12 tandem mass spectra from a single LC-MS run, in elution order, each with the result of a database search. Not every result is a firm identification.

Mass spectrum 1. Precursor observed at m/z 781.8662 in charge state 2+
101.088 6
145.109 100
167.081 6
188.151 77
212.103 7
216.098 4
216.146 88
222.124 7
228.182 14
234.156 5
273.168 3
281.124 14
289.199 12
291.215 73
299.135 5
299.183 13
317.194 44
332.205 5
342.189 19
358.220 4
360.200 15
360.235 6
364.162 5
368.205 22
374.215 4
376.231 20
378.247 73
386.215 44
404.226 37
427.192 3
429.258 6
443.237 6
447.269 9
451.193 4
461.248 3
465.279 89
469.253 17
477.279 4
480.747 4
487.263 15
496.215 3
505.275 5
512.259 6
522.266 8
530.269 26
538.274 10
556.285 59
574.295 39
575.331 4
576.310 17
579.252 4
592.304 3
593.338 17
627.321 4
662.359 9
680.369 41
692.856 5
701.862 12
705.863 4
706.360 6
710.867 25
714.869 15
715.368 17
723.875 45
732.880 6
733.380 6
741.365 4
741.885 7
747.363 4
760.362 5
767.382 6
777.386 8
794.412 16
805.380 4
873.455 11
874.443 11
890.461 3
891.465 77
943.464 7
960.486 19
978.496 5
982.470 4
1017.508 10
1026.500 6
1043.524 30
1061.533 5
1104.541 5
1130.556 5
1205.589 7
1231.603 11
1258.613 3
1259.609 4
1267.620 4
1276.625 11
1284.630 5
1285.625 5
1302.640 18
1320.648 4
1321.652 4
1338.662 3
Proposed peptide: [+144.1021]-ATSTS[+79.9663]PNSQSSK[+144.1021]
Reliability: firm
Mods: an iTRAQ 4-plex tag on the N-terminus, phosphorylation on S5 and an iTRAQ 4-plex tag on K12
Bond coverage: 11 of 11
Order not shown by the fragments: none
Ion assignments: 145.109 [whole tag]; 188.151 [a1]; 212.103 [internal-PN]; 216.098 [internal-SQ]; 216.146 [b1]; 281.124 [internal-PNS-H2O]; 289.199 [a2]; 291.215 [y1]; 299.135 [internal-PNS]; 299.183 [b2-H2O]; 317.194 [b2]; 360.235 [y2-H2O]; 376.231 [a3]; 378.247 [y2]; 386.215 [b3-H2O]; 404.226 [b3]; 427.192 [internal-PNSQ]; 447.269 [y3-H2O]; 465.279 [y3]; 477.279 [a4]; 480.747 [y8-H3PO4²⁺]; 487.263 [b4-H2O]; 505.275 [b4]; 574.295 [b5-H3PO4]; 575.331 [y4-H2O]; 576.310 [y4-NH3]; 593.338 [y4]; 662.359 [y5-H2O]; 680.369 [y5]; 732.880 [prec-H3PO4²⁺]; 733.380 [prec-H3PO4²⁺ 13C]; 777.386 [y6-NH3]; 794.412 [y6]; 873.455 [y7-H2O]; 874.443 [y7-NH3]; 891.465 [y7]; 960.486 [y8-H3PO4]; 1061.533 [y9-H3PO4]

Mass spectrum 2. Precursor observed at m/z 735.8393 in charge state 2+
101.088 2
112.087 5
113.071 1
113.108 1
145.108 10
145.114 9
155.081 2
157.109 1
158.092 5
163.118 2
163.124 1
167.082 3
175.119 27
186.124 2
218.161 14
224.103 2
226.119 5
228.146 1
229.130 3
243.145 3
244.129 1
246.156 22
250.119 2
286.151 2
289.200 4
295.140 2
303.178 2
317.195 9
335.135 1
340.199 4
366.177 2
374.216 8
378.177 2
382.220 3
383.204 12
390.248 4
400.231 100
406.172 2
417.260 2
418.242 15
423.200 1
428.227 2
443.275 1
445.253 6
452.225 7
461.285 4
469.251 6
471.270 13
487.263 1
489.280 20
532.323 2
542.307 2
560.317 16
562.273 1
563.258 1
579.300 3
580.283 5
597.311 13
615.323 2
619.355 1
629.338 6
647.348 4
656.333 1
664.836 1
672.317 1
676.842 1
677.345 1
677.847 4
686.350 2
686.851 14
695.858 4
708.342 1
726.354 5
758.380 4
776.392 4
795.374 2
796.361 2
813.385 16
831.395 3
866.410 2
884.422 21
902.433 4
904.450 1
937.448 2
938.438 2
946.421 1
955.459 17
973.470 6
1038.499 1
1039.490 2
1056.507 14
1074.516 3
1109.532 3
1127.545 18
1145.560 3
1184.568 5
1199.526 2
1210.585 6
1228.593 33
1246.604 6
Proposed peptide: [+144.1021]-TATAASEQS[+79.9663]PGAR
Reliability: firm
Mods: an iTRAQ 4-plex tag on the N-terminus and phosphorylation on S9
Bond coverage: 11 of 12
Order not shown by the fragments: G11-A12
Ion assignments: 112.087 [R-NH3 immonium]; 145.108 [whole tag]; 155.081 [internal-PG]; 157.109 [y1-H2O]; 158.092 [y1-NH3]; 175.119 [y1]; 218.161 [a1]; 226.119 [internal-PGA]; 228.146 [y2-H2O]; 229.130 [y2-NH3]; 244.129 [internal-ATA]; 246.156 [b1]; 286.151 [y3-NH3]; 289.200 [a2]; 303.178 [y3]; 317.195 [b2]; 382.220 [y4-H2O]; 383.204 [y4-NH3]; 390.248 [a3]; 400.231 [y4]; 418.242 [b3]; 461.285 [a4]; 469.251 [y5-H3PO4]; 471.270 [b4-H2O]; 489.280 [b4]; 532.323 [a5]; 542.307 [b5-H2O]; 560.317 [b5]; 597.311 [y6-H3PO4]; 619.355 [a6]; 629.338 [b6-H2O]; 647.348 [b6]; 686.851 [prec-H3PO4²⁺]; 726.354 [y7-H3PO4]; 758.380 [b7-H2O]; 776.392 [b7]; 813.385 [y8-H3PO4]; 884.422 [y9-H3PO4]; 904.450 [b8]; 955.459 [y10-H3PO4]; 973.470 [b9-H3PO4]; 1056.507 [y11-H3PO4]; 1127.545 [b11-H3PO4]

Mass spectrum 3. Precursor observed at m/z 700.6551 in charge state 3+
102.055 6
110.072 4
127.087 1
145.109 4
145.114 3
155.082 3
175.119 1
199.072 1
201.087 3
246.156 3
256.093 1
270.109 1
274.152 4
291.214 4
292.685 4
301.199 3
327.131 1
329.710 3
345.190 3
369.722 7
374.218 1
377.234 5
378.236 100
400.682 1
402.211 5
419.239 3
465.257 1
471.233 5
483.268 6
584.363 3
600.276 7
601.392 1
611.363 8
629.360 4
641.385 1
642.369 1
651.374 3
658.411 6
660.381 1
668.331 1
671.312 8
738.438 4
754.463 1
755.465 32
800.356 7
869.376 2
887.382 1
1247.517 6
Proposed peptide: [+144.1021]-EAGS[+79.9663]EAESSSADPGPGRK[+144.1021]
Reliability: firm
Mods: an iTRAQ 4-plex tag on the N-terminus, phosphorylation on S4 and an iTRAQ 4-plex tag on K18
Bond coverage: 7 of 17
Order not shown by the fragments: S4-D12, P15-R17
Ion assignments: 102.055 [E immonium]; 127.087 [internal-PG-CO]; 145.109 [whole tag]; 155.082 [internal-PG]; 201.087 [internal-EA]; 246.156 [a1]; 270.109 [internal-DPG]; 274.152 [b1]; 291.214 [y1]; 292.685 [y4-NH3²⁺]; 301.199 [y4²⁺]; 329.710 [y5²⁺]; 345.190 [b2]; 369.722 [y6-NH3²⁺]; 374.218 [a3]; 378.236 [y6²⁺]; 402.211 [b3]; 465.257 [internal-PGPGR]; 471.233 [b4-H3PO4]; 584.363 [y4-NH3]; 600.276 [b5-H3PO4]; 601.392 [y4]; 641.385 [y5-NH3]; 658.411 [y5]; 671.312 [b6-H3PO4]; 738.438 [y6-NH3]; 755.465 [y6]; 800.356 [b7-H3PO4]; 869.376 [y16-H2O²⁺]; 887.382 [b8-H3PO4]; 1247.517 [b12-H3PO4]

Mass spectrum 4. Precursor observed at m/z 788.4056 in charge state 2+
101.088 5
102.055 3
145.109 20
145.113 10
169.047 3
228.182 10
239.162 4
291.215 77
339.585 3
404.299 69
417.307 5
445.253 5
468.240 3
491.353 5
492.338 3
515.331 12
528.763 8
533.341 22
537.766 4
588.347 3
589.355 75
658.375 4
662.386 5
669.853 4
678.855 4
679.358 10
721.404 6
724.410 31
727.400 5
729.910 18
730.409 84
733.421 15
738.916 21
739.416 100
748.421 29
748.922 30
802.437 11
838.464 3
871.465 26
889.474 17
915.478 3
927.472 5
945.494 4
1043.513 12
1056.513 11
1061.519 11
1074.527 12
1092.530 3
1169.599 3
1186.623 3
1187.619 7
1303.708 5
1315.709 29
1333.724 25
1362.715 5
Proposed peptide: [+144.1021]-K[+144.1021]GDSS[+79.9663]AEELK[+144.1021]
Reliability: good
Other possibilities: [+144.1021]-K[+144.1021]GDS[+79.9663]SAEELK[+144.1021], speculative
Mods: an iTRAQ 4-plex tag on the N-terminus, an iTRAQ 4-plex tag on K1, phosphorylation on S5 and an iTRAQ 4-plex tag on K10
Bond coverage: 7 of 9
Order not shown by the fragments: G2-D3, S4-S5
Ion assignments under the best match: 102.055 [E immonium]; 145.109 [whole tag]; 291.215 [y1]; 404.299 [y2]; 417.307 [b1]; 515.331 [y3-H2O]; 533.341 [y3]; 537.766 [b8-H3PO4²⁺]; 589.355 [b3]; 658.375 [b4-H2O]; 662.386 [y4]; 733.421 [y5]; 739.416 [prec-H3PO4²⁺]; 802.437 [y6-H3PO4]; 889.474 [y7-H3PO4]; 945.494 [b7-H3PO4]; 1061.519 [y9-H3PO4]; 1074.527 [b8-H3PO4]; 1187.619 [b9-H3PO4]

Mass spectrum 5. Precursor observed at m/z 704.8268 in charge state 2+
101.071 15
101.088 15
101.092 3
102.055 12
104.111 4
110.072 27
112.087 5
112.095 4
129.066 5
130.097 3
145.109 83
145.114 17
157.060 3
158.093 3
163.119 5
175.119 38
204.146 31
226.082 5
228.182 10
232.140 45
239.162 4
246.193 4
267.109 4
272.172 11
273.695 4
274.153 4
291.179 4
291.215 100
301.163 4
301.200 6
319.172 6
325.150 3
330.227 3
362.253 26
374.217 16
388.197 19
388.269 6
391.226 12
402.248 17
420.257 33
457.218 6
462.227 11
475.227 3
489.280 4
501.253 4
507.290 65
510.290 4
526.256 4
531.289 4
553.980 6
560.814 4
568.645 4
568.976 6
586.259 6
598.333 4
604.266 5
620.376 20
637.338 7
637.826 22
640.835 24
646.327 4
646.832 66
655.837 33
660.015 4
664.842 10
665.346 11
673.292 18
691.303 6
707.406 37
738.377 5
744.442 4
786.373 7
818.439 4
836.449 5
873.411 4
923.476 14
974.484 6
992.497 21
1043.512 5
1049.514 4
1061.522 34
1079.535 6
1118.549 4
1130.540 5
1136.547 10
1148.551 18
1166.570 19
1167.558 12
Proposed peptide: [+144.1021]-SSS[+79.9663]SESLSEK[+144.1021]
Reliability: good
Mods: an iTRAQ 4-plex tag on the N-terminus, phosphorylation on S3 and an iTRAQ 4-plex tag on K10
Bond coverage: 9 of 9
Order not shown by the fragments: none
Ion assignments: 102.055 [E immonium]; 145.109 [whole tag]; 204.146 [a1]; 232.140 [b1]; 291.179 [a2]; 291.215 [y1]; 301.163 [b2-H2O]; 319.172 [b2]; 388.197 [b3-H3PO4]; 402.248 [y2-H2O]; 420.257 [y2]; 475.227 [b4-H3PO4]; 489.280 [y3-H2O]; 507.290 [y3]; 604.266 [b5-H3PO4]; 620.376 [y4]; 655.837 [prec-H3PO4²⁺]; 691.303 [b6-H3PO4]; 707.406 [y5]; 818.439 [y6-H2O]; 836.449 [y6]; 923.476 [y7]; 992.497 [y8-H3PO4]; 1079.535 [y9-H3PO4]

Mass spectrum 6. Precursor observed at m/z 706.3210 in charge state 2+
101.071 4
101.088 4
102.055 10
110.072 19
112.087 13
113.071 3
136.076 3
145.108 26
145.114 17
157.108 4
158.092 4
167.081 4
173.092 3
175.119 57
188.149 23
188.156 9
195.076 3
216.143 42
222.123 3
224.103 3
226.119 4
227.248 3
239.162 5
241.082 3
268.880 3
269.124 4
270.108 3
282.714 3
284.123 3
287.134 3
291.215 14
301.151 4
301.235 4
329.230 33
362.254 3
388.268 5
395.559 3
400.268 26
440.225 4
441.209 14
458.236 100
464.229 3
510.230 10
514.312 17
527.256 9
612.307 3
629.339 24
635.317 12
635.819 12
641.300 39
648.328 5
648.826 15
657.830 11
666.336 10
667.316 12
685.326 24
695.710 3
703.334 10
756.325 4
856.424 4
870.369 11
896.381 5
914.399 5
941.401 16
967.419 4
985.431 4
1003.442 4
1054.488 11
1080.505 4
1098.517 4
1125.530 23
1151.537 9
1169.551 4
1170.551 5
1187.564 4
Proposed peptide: [+144.1021]-ALANDGTS[+79.9663]PGER
Reliability: firm
Mods: an iTRAQ 4-plex tag on the N-terminus and phosphorylation on S8
Bond coverage: 7 of 11
Order not shown by the fragments: G6-S8, P9-E11
Ion assignments: 102.055 [E immonium]; 112.087 [R-NH3 immonium]; 145.108 [whole tag]; 157.108 [y1-H2O]; 158.092 [y1-NH3]; 175.119 [y1]; 188.149 [a1]; 216.143 [b1]; 284.123 [internal-PGE]; 287.134 [y2-NH3]; 301.235 [a2]; 329.230 [b2]; 400.268 [b3]; 440.225 [y4-H2O]; 441.209 [y4-NH3]; 458.236 [y4]; 514.312 [b4]; 527.256 [y5-H3PO4]; 612.307 [b5-NH3]; 629.339 [b5]; 685.326 [y7-H3PO4]; 856.424 [b8-H3PO4]; 914.399 [y9-H3PO4]; 985.431 [y10-H3PO4]; 1098.517 [y11-H3PO4]

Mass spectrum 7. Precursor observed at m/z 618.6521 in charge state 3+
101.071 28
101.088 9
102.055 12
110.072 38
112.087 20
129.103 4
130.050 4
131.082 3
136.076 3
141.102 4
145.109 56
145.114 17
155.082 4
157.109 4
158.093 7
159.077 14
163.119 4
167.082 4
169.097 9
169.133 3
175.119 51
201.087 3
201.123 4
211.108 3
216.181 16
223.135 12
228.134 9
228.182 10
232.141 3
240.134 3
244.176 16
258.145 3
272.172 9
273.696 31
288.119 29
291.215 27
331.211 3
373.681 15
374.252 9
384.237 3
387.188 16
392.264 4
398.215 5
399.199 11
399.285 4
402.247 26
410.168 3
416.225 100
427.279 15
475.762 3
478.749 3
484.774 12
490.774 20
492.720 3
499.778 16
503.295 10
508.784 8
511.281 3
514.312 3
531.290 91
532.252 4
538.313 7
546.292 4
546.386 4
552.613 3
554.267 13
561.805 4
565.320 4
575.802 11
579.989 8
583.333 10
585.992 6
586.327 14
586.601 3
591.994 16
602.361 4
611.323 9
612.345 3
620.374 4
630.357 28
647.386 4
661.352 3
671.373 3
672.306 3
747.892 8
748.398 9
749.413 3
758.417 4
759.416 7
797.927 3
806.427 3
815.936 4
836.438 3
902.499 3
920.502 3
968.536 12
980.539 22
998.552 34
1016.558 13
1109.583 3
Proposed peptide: [+144.1021]-VSAEVQPGK[+144.1021]SS[+79.9663]PGSR
Reliability: good
Other possibilities: [+144.1021]-VSAEVQPGK[+144.1021]S[+79.9663]SPGSR, speculative
Mods: an iTRAQ 4-plex tag on the N-terminus, an iTRAQ 4-plex tag on K9 and phosphorylation on S11
Bond coverage: 8 of 14
Order not shown by the fragments: P7-S11, P12-S14
Ion assignments under the best match: 101.071 [Q immonium]; 102.055 [E immonium]; 112.087 [R-NH3 immonium]; 145.109 [whole tag]; 157.109 [y1-H2O]; 158.093 [y1-NH3]; 175.119 [y1]; 216.181 [a1]; 244.176 [b1]; 288.119 [internal-SAE]; 331.211 [b2]; 374.252 [a3]; 384.237 [b3-H2O]; 387.188 [internal-SAEV]; 398.215 [y4-H2O]; 399.199 [y4-NH3]; 402.247 [b3]; 416.225 [y4]; 427.279 [internal-PGK[+144.1021]]; 499.778 [y9-H3PO4²⁺]; 503.295 [a4]; 514.312 [internal-PGK[+144.1021]S]; 531.290 [b4]; 585.992 [prec-H3PO4³⁺]; 602.361 [a5]; 612.345 [b5-H2O]; 630.357 [b5]; 758.417 [b6]; 998.552 [y9-H3PO4]

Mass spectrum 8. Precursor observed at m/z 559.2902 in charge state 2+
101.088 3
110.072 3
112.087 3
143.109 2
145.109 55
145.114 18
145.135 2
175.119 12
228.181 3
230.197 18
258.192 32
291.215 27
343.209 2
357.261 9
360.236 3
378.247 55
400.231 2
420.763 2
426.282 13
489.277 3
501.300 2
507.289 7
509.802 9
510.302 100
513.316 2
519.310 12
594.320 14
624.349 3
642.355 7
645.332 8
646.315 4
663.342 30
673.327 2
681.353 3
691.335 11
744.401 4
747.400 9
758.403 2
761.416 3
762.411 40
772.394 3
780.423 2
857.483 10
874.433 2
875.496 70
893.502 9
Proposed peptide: [+144.1021]-LVS[+79.9663]SESK[+144.1021]
Reliability: firm
Mods: an iTRAQ 4-plex tag on the N-terminus, phosphorylation on S3 and an iTRAQ 4-plex tag on K7
Bond coverage: 6 of 6
Order not shown by the fragments: none
Ion assignments: 145.109 [whole tag]; 230.197 [a1]; 258.192 [b1]; 291.215 [y1]; 357.261 [b2]; 360.236 [y2-H2O]; 378.247 [y2]; 426.282 [b3-H3PO4]; 489.277 [y3-H2O]; 507.289 [y3]; 510.302 [prec-H3PO4²⁺]; 513.316 [b4-H3PO4]; 594.320 [y4]; 642.355 [b5-H3PO4]; 663.342 [y5-H3PO4]; 762.411 [y6-H3PO4]

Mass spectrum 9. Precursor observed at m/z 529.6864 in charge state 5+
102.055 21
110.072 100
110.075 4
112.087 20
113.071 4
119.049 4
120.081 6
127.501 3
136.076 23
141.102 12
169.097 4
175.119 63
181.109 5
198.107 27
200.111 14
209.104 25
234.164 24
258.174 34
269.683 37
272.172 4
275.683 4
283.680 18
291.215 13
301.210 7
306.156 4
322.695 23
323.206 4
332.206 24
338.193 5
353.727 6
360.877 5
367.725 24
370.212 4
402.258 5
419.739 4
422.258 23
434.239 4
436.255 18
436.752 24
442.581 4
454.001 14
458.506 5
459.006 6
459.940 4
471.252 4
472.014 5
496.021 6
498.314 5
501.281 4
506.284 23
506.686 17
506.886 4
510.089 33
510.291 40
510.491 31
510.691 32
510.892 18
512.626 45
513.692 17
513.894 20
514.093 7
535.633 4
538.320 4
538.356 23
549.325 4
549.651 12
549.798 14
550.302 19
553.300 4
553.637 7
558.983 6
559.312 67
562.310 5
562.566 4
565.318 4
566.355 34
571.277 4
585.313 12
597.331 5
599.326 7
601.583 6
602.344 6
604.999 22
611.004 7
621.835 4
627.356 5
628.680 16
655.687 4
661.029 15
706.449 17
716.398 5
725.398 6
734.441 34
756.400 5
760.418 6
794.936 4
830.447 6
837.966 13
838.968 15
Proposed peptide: [+144.1021]-RPPAPAHAS[+79.9663]PIRAPEVEELARR
Reliability: firm
Mods: an iTRAQ 4-plex tag on the N-terminus and phosphorylation on S9
Bond coverage: 14 of 21
Order not shown by the fragments: P2-A4, A8-S9, P10-I11, P14-E15, V16-E17, A20-R21
Ion assignments: 102.055 [E immonium]; 110.072 [H immonium]; 112.087 [R-NH3 immonium]; 141.102 [internal-PA-CO]; 169.097 [internal-PA]; 175.119 [y1]; 181.109 [internal-AH-CO]; 209.104 [internal-AH]; 258.174 [y4²⁺]; 283.680 [b4²⁺]; 301.210 [b1]; 306.156 [internal-PAH]; 322.695 [y5²⁺]; 332.206 [b5²⁺]; 367.725 [b6²⁺]; 402.258 [y3]; 434.239 [internal-PPAPA]; 436.255 [b7²⁺]; 436.752 [y7²⁺]; 442.581 [y11³⁺]; 498.314 [y4-NH3]; 506.284 [b9-H3PO4²⁺]; 510.089 [prec-H3PO4⁵⁺]; 510.291 [prec-H3PO4⁵⁺ 13C]; 510.491 [prec-H3PO4⁵⁺ 13C2]; 510.691 [prec-H3PO4⁵⁺ 13C3]; 512.626 [y13³⁺]; 538.356 [a4]; 549.325 [b4-NH3]; 549.798 [y9²⁺]; 550.302 [y9²⁺ 13C]; 566.355 [b4]; 585.313 [y10²⁺]; 627.356 [y5-NH3]; 706.449 [a6]; 734.441 [b6]; 756.400 [y6-NH3]; 837.966 [b15-H3PO4²⁺]

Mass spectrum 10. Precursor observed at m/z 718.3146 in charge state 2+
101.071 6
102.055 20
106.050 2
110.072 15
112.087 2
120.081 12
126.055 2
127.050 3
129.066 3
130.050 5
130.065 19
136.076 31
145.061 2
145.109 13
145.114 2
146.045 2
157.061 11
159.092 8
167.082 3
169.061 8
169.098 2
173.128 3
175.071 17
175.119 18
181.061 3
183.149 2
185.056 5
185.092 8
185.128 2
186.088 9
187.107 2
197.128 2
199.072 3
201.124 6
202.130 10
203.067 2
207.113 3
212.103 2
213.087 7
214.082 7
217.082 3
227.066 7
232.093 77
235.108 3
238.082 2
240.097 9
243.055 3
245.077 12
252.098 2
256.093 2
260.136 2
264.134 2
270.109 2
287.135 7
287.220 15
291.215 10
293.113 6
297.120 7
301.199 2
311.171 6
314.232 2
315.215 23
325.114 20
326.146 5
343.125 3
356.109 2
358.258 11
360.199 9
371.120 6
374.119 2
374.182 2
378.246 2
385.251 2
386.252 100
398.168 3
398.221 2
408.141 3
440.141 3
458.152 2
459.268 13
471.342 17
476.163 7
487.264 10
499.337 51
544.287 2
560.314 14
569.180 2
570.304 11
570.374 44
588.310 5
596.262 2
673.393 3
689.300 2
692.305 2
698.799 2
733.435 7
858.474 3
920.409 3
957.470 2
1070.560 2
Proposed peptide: [+144.1021]-GIAIAYEDEGS[+79.9663]S
Reliability: tentative
Other possibilities: [+144.1021]-GIAIAYEDEGSS[+79.9663], tentative
Ion assignments under the best match: 102.055 [E immonium]; 106.050 [y1]; 136.076 [Y immonium]; 145.109 [whole tag]; 175.071 [y2-H3PO4]; 185.128 [internal-IA]; 202.130 [b1]; 207.113 [internal-AY-CO]; 217.082 [internal-ED-CO]; 227.066 [internal-ED-H2O]; 232.093 [y3-H3PO4]; 235.108 [internal-AY]; 245.077 [internal-ED]; 287.220 [a2]; 293.113 [internal-YE]; 315.215 [b2]; 356.109 [internal-EDE-H2O]; 358.258 [a3]; 374.119 [internal-EDE]; 386.252 [b3]; 408.141 [internal-YED]; 471.342 [a4]; 476.163 [y5-H3PO4]; 499.337 [b4]; 570.374 [b5]; 733.435 [b6]

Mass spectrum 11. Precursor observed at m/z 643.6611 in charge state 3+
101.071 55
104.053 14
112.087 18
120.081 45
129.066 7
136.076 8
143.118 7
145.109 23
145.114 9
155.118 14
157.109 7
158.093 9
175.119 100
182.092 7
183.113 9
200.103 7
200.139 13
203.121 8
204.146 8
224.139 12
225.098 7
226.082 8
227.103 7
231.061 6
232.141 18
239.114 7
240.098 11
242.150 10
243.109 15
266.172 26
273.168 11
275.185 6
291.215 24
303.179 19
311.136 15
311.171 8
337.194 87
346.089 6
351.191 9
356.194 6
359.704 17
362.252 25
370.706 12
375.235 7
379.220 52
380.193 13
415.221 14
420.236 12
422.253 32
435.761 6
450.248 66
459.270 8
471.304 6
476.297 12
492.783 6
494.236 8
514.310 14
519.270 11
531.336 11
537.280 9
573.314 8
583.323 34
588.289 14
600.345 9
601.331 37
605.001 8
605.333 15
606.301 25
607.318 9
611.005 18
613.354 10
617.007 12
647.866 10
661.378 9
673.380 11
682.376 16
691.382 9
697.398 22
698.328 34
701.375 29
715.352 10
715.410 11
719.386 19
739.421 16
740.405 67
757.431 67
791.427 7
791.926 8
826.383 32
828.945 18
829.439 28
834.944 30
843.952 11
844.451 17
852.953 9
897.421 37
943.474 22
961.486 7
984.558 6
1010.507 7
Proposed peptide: [+144.1021]-SAFSS[+79.9663]LQNIPESLRR
Reliability: firm
Mods: an iTRAQ 4-plex tag on the N-terminus and phosphorylation on S5
Bond coverage: 10 of 14
Order not shown by the fragments: L6-Q7, P10-E11, S12-R14
Ion assignments: 101.071 [Q immonium]; 112.087 [R-NH3 immonium]; 120.081 [F immonium]; 145.109 [whole tag]; 157.109 [y1-H2O]; 158.093 [y1-NH3]; 175.119 [y1]; 204.146 [a1]; 227.103 [internal-PE]; 232.141 [b1]; 242.150 [internal-LQ]; 243.109 [internal-QN]; 266.172 [y4²⁺]; 275.185 [a2]; 303.179 [b2]; 356.194 [internal-LQN]; 370.706 [y6-NH3²⁺]; 379.220 [y6²⁺]; 422.253 [a3]; 435.761 [y7²⁺]; 450.248 [b3]; 492.783 [y8²⁺]; 514.310 [y4-NH3]; 519.270 [b4-H2O]; 531.336 [y4]; 537.280 [b4]; 583.323 [internal-PESLR]; 606.301 [b5-H3PO4]; 611.005 [prec-H3PO4³⁺]; 613.354 [y10²⁺]; 647.866 [y11-H3PO4²⁺]; 691.382 [y12-H3PO4²⁺]; 719.386 [b6-H3PO4]; 739.421 [y6-H2O]; 740.405 [y6-NH3]; 757.431 [y6]; 828.945 [b14-H3PO4²⁺]; 961.486 [b8-H3PO4]; 984.558 [y8]
Probably mixed in: [+144.1021]-QFYDQALQQAVMDDDANNAK[+144.1021] [z=4] - 291.215 [y1]; 362.252 [y2]; 420.236 [b2]; 476.297 [y3]; 661.378 [y5]; 698.328 [b4]; 826.383 [b5]; 897.421 [b6]; 1010.507 [b7]

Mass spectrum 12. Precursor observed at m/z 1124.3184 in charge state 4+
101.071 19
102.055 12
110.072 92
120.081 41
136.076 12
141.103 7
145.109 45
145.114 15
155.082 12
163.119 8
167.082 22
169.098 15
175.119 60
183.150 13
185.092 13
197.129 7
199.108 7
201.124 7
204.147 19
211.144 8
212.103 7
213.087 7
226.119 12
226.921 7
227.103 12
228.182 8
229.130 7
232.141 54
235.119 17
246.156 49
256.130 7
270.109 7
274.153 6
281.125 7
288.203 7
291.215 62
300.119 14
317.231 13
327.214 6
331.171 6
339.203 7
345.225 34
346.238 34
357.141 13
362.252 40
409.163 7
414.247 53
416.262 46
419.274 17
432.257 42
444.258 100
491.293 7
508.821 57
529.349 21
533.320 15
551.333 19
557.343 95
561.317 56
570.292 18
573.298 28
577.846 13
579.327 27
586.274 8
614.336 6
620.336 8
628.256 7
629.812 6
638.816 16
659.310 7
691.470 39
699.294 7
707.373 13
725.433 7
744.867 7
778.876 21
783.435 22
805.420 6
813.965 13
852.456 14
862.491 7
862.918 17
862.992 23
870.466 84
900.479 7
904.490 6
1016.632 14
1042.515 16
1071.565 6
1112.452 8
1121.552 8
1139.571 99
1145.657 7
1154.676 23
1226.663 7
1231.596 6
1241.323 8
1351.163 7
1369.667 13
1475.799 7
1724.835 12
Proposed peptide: [+144.1021]-SISFPEVPRS[+79.9663]PK[+144.1021]QIPSSPLQQPAS[+79.9663]PNHPGDSPLPTEAR
Reliability: fair
Other possibilities: [+144.1021]-SISFPEVPRSPK[+144.1021]QIPSS[+79.9663]PLQQPAS[+79.9663]PNHPGDSPLPTEAR, speculative
Ion assignments under the best match: 101.071 [Q immonium]; 102.055 [E immonium]; 110.072 [H immonium]; 120.081 [F immonium]; 141.103 [internal-PA-CO]; 145.109 [whole tag]; 155.082 [internal-PG]; 167.082 [internal-PS-H2O]; 169.098 [internal-PA]; 175.119 [y1]; 183.150 [internal-IP-CO]; 185.092 [internal-PS]; 197.129 [internal-VP]; 199.108 [internal-PT]; 201.124 [internal-IS]; 204.147 [a1]; 211.144 [internal-IP]; 212.103 [internal-PN]; 226.119 [internal-QP]; 227.103 [internal-PE]; 229.130 [y2-NH3]; 232.141 [b1]; 235.119 [internal-HP]; 246.156 [y2]; 270.109 [internal-PGD]; 300.119 [internal-DSP]; 317.231 [a2]; 327.214 [b2-H2O]; 339.203 [internal-QIP]; 345.225 [b2]; 357.141 [internal-PGDS]; 414.247 [b3-H2O]; 432.257 [b3]; 551.333 [a4]; 561.317 [b4-H2O]; 570.292 [y11²⁺]; 573.298 [y5]; 579.327 [b4]; 629.812 [y12-H2O²⁺]; 638.816 [y12²⁺]; 778.876 [y15-H3PO4²⁺]; 783.435 [y7]; 805.420 [b6]; 852.456 [y8-H2O]; 862.491 [b13-H3PO4²⁺]; 862.918 [y17-H3PO4²⁺]; 870.466 [y8]; 904.490 [b7]; 1042.515 [y10]; 1121.552 [y11-H2O]; 1139.571 [y11]; 1226.663 [b10-H3PO4]; 1231.596 [y24-H3PO4²⁺]; 1724.835 [y17-H3PO4]

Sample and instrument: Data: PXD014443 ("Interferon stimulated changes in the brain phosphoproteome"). The biological source of the sample is Mus musculus. The study asks how type I interferon (IFN-α) changes protein phosphorylation in the brain. Primary mouse microglia and astrocytes were treated with IFN-α for 0, 5, 15 and 30 min, and cerebella of transgenic GIFN39 mice with brain-targeted IFN-α production were compared with wild-type mice. Conditions were multiplexed with isobaric labels, and peptides were split into phospho-enriched and non-phosphorylated populations with HILIC fractionation. Conditions of this sample: material: primary astrocytes; extract: singly phosphorylated peptides; fraction: 2. Enzyme: trypsin. The measurements were made on Q Exactive.